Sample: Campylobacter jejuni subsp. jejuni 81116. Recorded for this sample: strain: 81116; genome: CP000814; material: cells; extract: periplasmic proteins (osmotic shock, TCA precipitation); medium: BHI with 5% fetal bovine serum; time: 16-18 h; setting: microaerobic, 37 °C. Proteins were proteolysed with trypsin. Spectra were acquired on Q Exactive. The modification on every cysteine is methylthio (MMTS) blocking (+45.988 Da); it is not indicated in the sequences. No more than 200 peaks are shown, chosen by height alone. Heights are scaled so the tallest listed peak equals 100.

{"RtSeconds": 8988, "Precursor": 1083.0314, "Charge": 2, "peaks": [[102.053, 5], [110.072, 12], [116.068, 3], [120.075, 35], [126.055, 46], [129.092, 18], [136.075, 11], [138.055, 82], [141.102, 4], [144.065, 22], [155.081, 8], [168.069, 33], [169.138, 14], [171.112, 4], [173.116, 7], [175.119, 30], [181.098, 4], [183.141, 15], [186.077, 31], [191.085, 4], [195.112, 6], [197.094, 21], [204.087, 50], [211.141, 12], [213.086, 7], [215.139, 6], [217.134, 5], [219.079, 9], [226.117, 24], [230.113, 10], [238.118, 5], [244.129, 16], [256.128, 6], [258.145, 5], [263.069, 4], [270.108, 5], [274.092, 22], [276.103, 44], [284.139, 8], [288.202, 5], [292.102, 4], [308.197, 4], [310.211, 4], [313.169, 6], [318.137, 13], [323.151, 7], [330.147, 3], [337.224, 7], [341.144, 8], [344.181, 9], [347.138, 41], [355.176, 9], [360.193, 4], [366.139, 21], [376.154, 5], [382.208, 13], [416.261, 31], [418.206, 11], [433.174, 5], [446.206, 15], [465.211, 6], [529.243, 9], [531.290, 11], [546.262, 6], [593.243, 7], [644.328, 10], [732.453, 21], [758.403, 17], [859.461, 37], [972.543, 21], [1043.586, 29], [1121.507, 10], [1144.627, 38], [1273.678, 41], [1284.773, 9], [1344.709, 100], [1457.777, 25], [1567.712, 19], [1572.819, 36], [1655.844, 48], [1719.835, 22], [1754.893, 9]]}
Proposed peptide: GAM(+15.99)AVM(+15.99)DIAETAITNLDQIR [99%]
PTMs: oxidation on M3 and oxidation on M6
Backbone bonds with an ion: 16 of 19
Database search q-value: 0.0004
Peaks accounted for:
* 175.119 = y1
* 288.202 = y2
* 416.261 = y3
* 531.290 = y4
* 758.403 = y6
* 859.461 = y7
* 972.543 = y8
* 1043.586 = y9
* 1144.627 = y10
* 1273.678 = y11
* 1344.709 = y12
* 1457.777 = y13
* 1572.819 = y14
* 1719.835 = y15
* 276.103 = b3
* 347.138 = b4
* 446.206 = b5
* 593.243 = b6
* 382.208 = b5-CH4SO
* 529.243 = b6-CH4SO
* 376.154 = int M(+15.99)DI
* 433.174 = int AVM(+15.99)D